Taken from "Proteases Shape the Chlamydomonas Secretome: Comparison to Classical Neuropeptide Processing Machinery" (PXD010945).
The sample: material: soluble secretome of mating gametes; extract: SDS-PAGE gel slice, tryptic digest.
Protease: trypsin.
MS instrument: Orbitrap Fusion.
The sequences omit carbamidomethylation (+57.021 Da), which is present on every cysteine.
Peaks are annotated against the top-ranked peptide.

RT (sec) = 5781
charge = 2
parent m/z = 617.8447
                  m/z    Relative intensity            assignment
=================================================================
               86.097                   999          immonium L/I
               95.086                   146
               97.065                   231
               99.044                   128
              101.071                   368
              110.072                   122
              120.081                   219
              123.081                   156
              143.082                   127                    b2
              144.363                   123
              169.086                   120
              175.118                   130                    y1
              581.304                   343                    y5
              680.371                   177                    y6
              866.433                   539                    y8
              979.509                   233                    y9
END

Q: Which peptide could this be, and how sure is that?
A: AALLDAVYATAR
Confidence in the match: firm

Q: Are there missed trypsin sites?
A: The peptide contains none.